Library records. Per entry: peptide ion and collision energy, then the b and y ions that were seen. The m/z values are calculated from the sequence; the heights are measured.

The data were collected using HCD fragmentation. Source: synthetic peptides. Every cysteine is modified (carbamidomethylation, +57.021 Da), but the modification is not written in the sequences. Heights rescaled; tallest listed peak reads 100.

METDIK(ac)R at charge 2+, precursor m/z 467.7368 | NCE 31
175.119 : 14.0 "y1"
261.090 : 27.0 "b2"
337.695 : 1.0 "y5²⁺"
345.224 : 13.0 "y2"
362.138 : 2.0 "b3"
458.309 : 35.0 "y3"
573.336 : 23.0 "y4"
674.383 : 100.0 "y5"
803.426 : 40.0 "y6"

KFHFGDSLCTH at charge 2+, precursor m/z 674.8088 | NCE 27
156.077 : 74.0 "y1"
257.124 : 24.0 "y2"
276.171 : 10.0 "b2"
413.230 : 23.0 "b3"
417.155 : 13.0 "y3"
466.735 : 1.0 "b8²⁺"
530.239 : 4.0 "y4"
537.227 : 100.0 "y9²⁺"
546.750 : 2.0 "b9²⁺"
560.298 : 14.0 "b4"
597.274 : 3.0 "b10²⁺"
610.761 : 32.0 "y10²⁺"
617.271 : 15.0 "y5"
732.346 : 12.0 "b6"
789.320 : 34.0 "y7"
819.378 : 2.0 "b7"
932.462 : 7.0 "b8"
936.388 : 43.0 "y8"
1073.447 : 17.0 "y9"
1092.493 : 10.0 "b9"
1193.541 : 16.0 "b10"
1220.515 : 6.0 "y10"

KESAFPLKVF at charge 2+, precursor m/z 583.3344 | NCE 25
166.086 : 9.0 "y1"
258.145 : 4.0 "b2"
265.155 : 29.0 "y2"
330.671 : 2.0 "b6²⁺"
345.177 : 2.0 "b3"
393.250 : 8.0 "y3"
416.214 : 3.0 "b4"
451.261 : 9.0 "b8²⁺"
500.795 : 100.0 "b9²⁺"
563.282 : 20.0 "b5"
603.386 : 15.0 "y5"
660.335 : 2.0 "b6"
750.455 : 3.0 "y6"
773.419 : 26.0 "b7"
901.514 : 20.0 "b8"
908.524 : 8.0 "y8"
1037.567 : 7.0 "y9"

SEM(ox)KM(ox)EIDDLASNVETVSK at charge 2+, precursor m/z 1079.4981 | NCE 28
234.145 : 54.5 "y2"
333.213 : 27.3 "y3"
364.117 : 18.2 "b3"
434.261 : 72.7 "y4"
492.212 : 18.2 "b4"
563.304 : 45.5 "y5"
639.248 : 45.5 "b5"
662.372 : 18.2 "y6"
768.290 : 27.3 "b6"
863.447 : 81.8 "y8"
881.374 : 63.6 "b7"
897.943 : 45.5 "y16²⁺"
934.484 : 72.7 "y9"
971.461 : 100.0 "y17²⁺"
996.401 : 45.5 "b8"
1111.428 : 54.5 "b9"
1162.595 : 63.6 "y11"
1277.622 : 72.7 "y12"
1295.549 : 18.2 "b11"
1390.706 : 45.5 "y13"

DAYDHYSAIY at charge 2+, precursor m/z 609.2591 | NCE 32
182.081 : 100.0 "y1"
187.071 : 5.0 "b2"
295.165 : 11.0 "y2"
426.662 : 1.0 "b7²⁺"
465.162 : 1.0 "b4"
602.221 : 32.0 "b5"
765.284 : 36.0 "b6"
852.316 : 39.0 "b7"
923.353 : 88.0 "b8"
1036.437 : 24.0 "b9"

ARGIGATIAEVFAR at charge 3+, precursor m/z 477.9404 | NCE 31
175.119 : 16.0 "y1"
197.116 : 2.0 "y3²⁺"
228.146 : 2.0 "b2"
246.156 : 11.0 "y2"
246.650 : 3.0 "y4²⁺"
314.182 : 7.0 "b7²⁺"
346.690 : 2.0 "y6²⁺"
370.724 : 5.0 "b8²⁺"
393.224 : 45.0 "y3"
398.251 : 2.0 "b4"
406.243 : 3.0 "b9²⁺"
455.272 : 4.0 "b5"
492.293 : 60.0 "y4"
526.310 : 19.0 "b6"
621.336 : 73.0 "y5"
627.357 : 87.0 "b7"
692.373 : 100.0 "y6"
740.441 : 29.0 "b8"
805.457 : 10.0 "y7"
811.478 : 9.0 "b9"
940.521 : 10.0 "b10"

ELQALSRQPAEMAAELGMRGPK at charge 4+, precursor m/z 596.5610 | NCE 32
147.113 : 6.8 "y1"
243.134 : 13.6 "b2"
244.166 : 9.1 "y2"
301.187 : 8.0 "y3"
323.179 : 5.7 "y6²⁺"
371.193 : 11.4 "b3"
379.721 : 21.6 "y7²⁺"
442.230 : 4.5 "b4"
444.242 : 12.5 "y8²⁺"
457.288 : 5.7 "y4"
479.761 : 22.7 "y9²⁺"
486.579 : 10.2 "y14³⁺"
515.279 : 21.6 "y10²⁺"
529.266 : 2.3 "y15³⁺"
580.799 : 23.9 "y11²⁺"
581.299 : 26.1 "y16³⁺"
588.329 : 12.5 "y5"
610.310 : 77.3 "y17³⁺"
612.323 : 1.1 "b11²⁺"
642.346 : 11.4 "b6"
645.350 : 94.3 "y6"
648.005 : 62.5 "y18³⁺"
671.684 : 100.0 "y19³⁺"
680.839 : 14.8 "y13²⁺"
713.361 : 3.4 "b13²⁺"
714.370 : 51.1 "y20³⁺"
729.366 : 30.7 "y14²⁺"
752.065 : 2.3 "y21³⁺"
758.434 : 39.8 "y7"
793.395 : 3.4 "y15²⁺"
798.447 : 2.3 "b7"
887.477 : 29.5 "y8"
914.961 : 3.4 "y17²⁺"
926.505 : 1.1 "b8"
958.514 : 31.8 "y9"
971.503 : 3.4 "y18²⁺"
1007.022 : 2.3 "y19²⁺"
1029.551 : 15.9 "y10"
1094.595 : 1.1 "b10"
1160.591 : 5.7 "y11"
1289.634 : 2.3 "y12"

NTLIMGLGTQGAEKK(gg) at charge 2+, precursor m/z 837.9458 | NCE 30
216.098 : 50.0 "b2"
261.156 : 15.0 "y1"
329.182 : 76.0 "b3"
389.251 : 22.0 "y2"
442.266 : 42.0 "b4"
518.293 : 10.0 "y3"
551.796 : 3.0 "y10²⁺"
573.307 : 6.0 "b5"
589.330 : 8.0 "y4"
617.316 : 10.0 "y11²⁺"
630.328 : 10.0 "b6"
646.352 : 29.0 "y5"
673.858 : 5.0 "y12²⁺"
730.401 : 8.0 "y13²⁺"
743.412 : 4.0 "b7"
774.410 : 9.0 "y6"
780.924 : 4.0 "y14²⁺"
875.458 : 18.0 "y7"
932.480 : 74.0 "y8"
1045.564 : 24.0 "y9"
1086.561 : 3.0 "b11"
1102.585 : 88.0 "y10"
1233.626 : 100.0 "y11"
1346.710 : 34.0 "y12"
1459.794 : 6.0 "y13"

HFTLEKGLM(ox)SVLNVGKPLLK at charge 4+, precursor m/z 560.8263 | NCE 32
147.113 : 39.4 "y1"
187.144 : 5.6 "y3²⁺"
235.670 : 2.8 "y4²⁺"
260.197 : 19.7 "y2"
285.135 : 62.0 "b2"
299.718 : 2.8 "y5²⁺"
328.229 : 7.0 "y6²⁺"
358.520 : 1.4 "b9³⁺"
373.281 : 4.2 "y3"
377.763 : 11.3 "y7²⁺"
386.182 : 7.0 "b3"
387.530 : 1.4 "b10³⁺"
407.216 : 2.8 "b7²⁺"
434.784 : 9.9 "y8²⁺"
458.248 : 2.8 "b12³⁺"
463.758 : 5.6 "b8²⁺"
470.334 : 100.0 "y4"
491.326 : 9.9 "y9²⁺"
496.262 : 1.4 "b13³⁺"
499.266 : 12.7 "b4"
537.276 : 12.7 "b9²⁺"
548.292 : 5.6 "b15³⁺"
580.792 : 21.1 "b10²⁺"
584.377 : 5.6 "y11²⁺"
598.429 : 8.5 "y5"
623.341 : 7.0 "b17³⁺"
628.309 : 26.8 "b5"
630.326 : 40.8 "b11²⁺"
652.724 : 12.7 "y18³⁺"
655.450 : 94.4 "y6"
657.894 : 8.5 "y12²⁺"
661.036 : 5.6 "b18³⁺"
686.868 : 26.8 "b12²⁺"
698.731 : 2.8 "b19³⁺"
701.746 : 7.0 "y19³⁺"
742.947 : 7.0 "y14²⁺"
743.890 : 36.6 "b13²⁺"
754.519 : 22.5 "y7"
756.404 : 8.5 "b6"
793.424 : 5.6 "b14²⁺"
806.995 : 2.8 "y15²⁺"
813.425 : 11.3 "b7"
821.935 : 7.0 "b15²⁺"
868.561 : 32.4 "y8"
871.516 : 4.2 "y16²⁺"
885.982 : 1.4 "b16²⁺"
926.509 : 2.8 "b8"
981.646 : 14.1 "y9"

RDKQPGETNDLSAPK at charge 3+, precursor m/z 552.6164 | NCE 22
147.113 : 4.0 "y1"
244.166 : 61.0 "y2"
315.203 : 8.0 "y3"
341.685 : 15.0 "b6²⁺"
400.230 : 19.0 "b3"
402.235 : 5.0 "y4"
406.206 : 52.0 "b7²⁺"
456.730 : 27.0 "b8²⁺"
513.752 : 8.0 "b9²⁺"
515.319 : 36.0 "y5"
528.289 : 53.0 "b4"
564.780 : 100.0 "y11²⁺"
571.265 : 86.0 "b10²⁺"
627.807 : 11.0 "b11²⁺"
630.346 : 8.0 "y6"
671.323 : 18.0 "b12²⁺"
692.857 : 10.0 "y13²⁺"
706.842 : 88.0 "b13²⁺"
744.389 : 12.0 "y7"
845.436 : 30.0 "y8"
974.479 : 11.0 "y9"
1031.500 : 7.0 "y10"
1128.553 : 10.0 "y11"

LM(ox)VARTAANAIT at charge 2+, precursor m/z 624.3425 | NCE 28
120.066 : 4.0 "y1"
233.150 : 9.0 "y2"
261.127 : 6.0 "b2"
360.195 : 3.0 "b3"
380.213 : 2.0 "b7²⁺"
415.731 : 4.0 "b8²⁺"
472.753 : 66.0 "b9²⁺"
494.283 : 19.0 "y10²⁺"
508.271 : 100.0 "b10²⁺"
564.813 : 5.0 "b11²⁺"
587.333 : 1.0 "b5"
759.418 : 4.0 "b7"
830.455 : 6.0 "b8"
888.490 : 2.0 "y9"
944.498 : 9.0 "b9"
987.558 : 8.0 "y10"
1015.535 : 46.0 "b10"
1128.619 : 2.0 "b11"

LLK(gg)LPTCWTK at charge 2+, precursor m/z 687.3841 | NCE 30
147.113 : 9.0 "y1"
227.175 : 6.0 "b2"
248.160 : 5.0 "y2"
434.240 : 5.0 "y3"
469.313 : 36.0 "b3"
574.300 : 23.0 "y8²⁺"
582.397 : 21.0 "b4"
630.842 : 7.0 "y9²⁺"
695.318 : 5.0 "y5"
792.371 : 100.0 "y6"
905.455 : 43.0 "y7"
1147.593 : 28.0 "y8"

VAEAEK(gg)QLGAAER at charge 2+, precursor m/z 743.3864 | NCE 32
171.113 : 43.0 "b2"
175.119 : 24.0 "y1"
300.155 : 26.0 "b3"
304.162 : 15.0 "y2"
371.193 : 23.0 "b4"
375.199 : 24.0 "y3"
446.236 : 22.0 "y4"
493.773 : 11.0 "y8²⁺"
500.235 : 11.0 "b5"
503.257 : 100.0 "y5"
558.294 : 4.0 "y9²⁺"
593.812 : 11.0 "y10²⁺"
616.341 : 69.0 "y6"
693.852 : 12.0 "y12²⁺"
742.373 : 7.0 "b6"
744.400 : 87.0 "y7"
870.432 : 10.0 "b7"
983.516 : 7.0 "b8"
986.538 : 61.0 "y8"
1115.580 : 47.0 "y9"
1186.617 : 40.0 "y10"
1315.660 : 16.0 "y11"
1386.697 : 7.0 "y12"

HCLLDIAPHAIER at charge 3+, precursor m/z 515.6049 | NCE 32
175.119 : 12.0 "y1"
262.636 : 2.0 "b4²⁺"
298.097 : 32.0 "b2"
304.162 : 3.0 "y2"
313.174 : 42.0 "y5²⁺"
320.150 : 3.0 "b5²⁺"
361.701 : 100.0 "y6²⁺"
376.692 : 2.0 "b6²⁺"
397.219 : 12.0 "y7²⁺"
411.181 : 11.0 "b3"
412.210 : 2.0 "b7²⁺"
417.246 : 11.0 "y3"
453.761 : 14.0 "y8²⁺"
488.283 : 49.0 "y4"
511.275 : 5.0 "y9²⁺"
524.265 : 8.0 "b4"
529.266 : 6.0 "b9²⁺"
564.785 : 3.0 "b10²⁺"
567.817 : 6.0 "y10²⁺"
624.359 : 7.0 "y11²⁺"
625.342 : 30.0 "y5"
639.292 : 72.0 "b5"
685.848 : 1.0 "b12²⁺"
704.374 : 6.0 "y12²⁺"
722.394 : 90.0 "y6"
752.376 : 26.0 "b6"
793.432 : 19.0 "y7"
823.413 : 22.0 "b7"
906.516 : 5.0 "y8"
920.466 : 1.0 "b8"
1021.543 : 10.0 "y9"
1134.627 : 6.0 "y10"